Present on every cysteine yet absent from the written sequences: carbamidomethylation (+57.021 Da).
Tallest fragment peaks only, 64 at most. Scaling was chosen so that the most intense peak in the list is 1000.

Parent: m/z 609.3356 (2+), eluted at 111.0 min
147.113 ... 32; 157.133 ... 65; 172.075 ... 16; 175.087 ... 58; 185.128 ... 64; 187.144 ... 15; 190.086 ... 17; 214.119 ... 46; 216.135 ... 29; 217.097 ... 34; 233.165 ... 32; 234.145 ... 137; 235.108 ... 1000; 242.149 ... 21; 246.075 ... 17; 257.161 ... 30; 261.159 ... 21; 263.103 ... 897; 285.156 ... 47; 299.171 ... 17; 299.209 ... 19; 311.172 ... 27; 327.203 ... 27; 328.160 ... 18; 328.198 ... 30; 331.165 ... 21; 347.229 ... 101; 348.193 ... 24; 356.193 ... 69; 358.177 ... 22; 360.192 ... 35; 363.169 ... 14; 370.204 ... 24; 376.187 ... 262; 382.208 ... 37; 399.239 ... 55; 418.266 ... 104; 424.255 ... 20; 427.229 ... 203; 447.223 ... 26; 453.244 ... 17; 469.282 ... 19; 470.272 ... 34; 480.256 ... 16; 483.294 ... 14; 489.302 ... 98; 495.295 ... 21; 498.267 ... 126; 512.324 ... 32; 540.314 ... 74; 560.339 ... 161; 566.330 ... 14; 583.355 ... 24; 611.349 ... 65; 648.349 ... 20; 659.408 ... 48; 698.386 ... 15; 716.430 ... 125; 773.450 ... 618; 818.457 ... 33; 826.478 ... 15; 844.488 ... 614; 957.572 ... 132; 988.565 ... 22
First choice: QTGLGLTALMGR, probability 0.60 / QNLIPFRDSK, probability 0.05 / something unlisted, probability 0.35
Fragment ions under the best match: [(382.208, "b4-H2O"), (648.349, "y6"), (818.457, "y8"), (988.565, "y10")]

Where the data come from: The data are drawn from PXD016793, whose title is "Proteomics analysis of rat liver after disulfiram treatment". Origin (species): Rattus norvegicus. Conditions of this sample: strain: Sprague-Dawley; material: liver; treatment: none (standard diet alone); dose: 0 mg/kg body weight; medium: standard diet; time: 12 weeks. Digested with trypsin. Instrument and fragmentation method: Q Exactive, HCD.